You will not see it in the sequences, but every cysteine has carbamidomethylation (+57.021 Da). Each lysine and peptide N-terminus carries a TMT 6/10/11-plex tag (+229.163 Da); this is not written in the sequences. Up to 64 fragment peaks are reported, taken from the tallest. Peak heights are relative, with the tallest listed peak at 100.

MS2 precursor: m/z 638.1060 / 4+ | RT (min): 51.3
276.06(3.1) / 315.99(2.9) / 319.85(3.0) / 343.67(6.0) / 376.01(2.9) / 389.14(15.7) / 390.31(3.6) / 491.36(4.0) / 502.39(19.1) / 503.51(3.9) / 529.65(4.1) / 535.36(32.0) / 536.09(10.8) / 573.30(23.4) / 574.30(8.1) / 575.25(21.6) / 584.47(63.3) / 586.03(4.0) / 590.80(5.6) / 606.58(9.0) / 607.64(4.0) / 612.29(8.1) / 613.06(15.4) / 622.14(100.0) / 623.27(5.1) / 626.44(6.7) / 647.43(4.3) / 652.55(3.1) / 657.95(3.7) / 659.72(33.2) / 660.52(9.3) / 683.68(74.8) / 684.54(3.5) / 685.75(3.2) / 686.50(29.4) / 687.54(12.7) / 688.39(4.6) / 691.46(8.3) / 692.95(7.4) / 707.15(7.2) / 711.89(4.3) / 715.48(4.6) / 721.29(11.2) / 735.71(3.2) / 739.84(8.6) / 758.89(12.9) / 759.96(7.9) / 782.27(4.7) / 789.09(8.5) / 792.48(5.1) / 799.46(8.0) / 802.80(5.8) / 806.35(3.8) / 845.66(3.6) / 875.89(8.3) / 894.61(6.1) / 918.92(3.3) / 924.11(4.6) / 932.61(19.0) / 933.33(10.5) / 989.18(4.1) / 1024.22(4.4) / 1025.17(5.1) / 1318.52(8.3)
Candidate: LLTQDNVHSHNDFLLAILTR (99%)
Molecular formula: C111[13C]4H186N31[15N]O33
Theoretical neutral mass: 2548.3965 Da
Precursor error: -0.6 ppm
Bonds covered: 8 of 19
Taxon: Homo sapiens
Identified fragments:
- 276.06: y_2
- 389.14: y_3
- 502.39: y_4
- 573.30: y_5
- 686.50: y_6
- 799.46: y_7
- 933.33: y_16++
- 535.36: b_12+++
- 932.61: b_14++
- 622.14: b_14+++
- 989.18: b_15++
- 659.72: b_15+++
- 683.68: b_16+++
- 721.29: b_17+++
- 758.89: b_18+++
- 691.46: y_12-H2O++
- 584.47: b_13+++ or y_15+++
- 875.89: b_13++ or y_15++
- 390.31: y_3 isotope
- 503.51: y_4 isotope
- 574.30: y_5 isotope
- 687.54: y_6 isotope

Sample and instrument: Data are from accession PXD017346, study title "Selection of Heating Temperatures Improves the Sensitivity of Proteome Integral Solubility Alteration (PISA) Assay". Species sampled: Homo sapiens. Experimental condition: material: cell line lysate. Enzymatic digestion was performed using trypsin. Acquisition: CID on Orbitrap Fusion. Expect fragment mass errors of up to 0.5 m/z.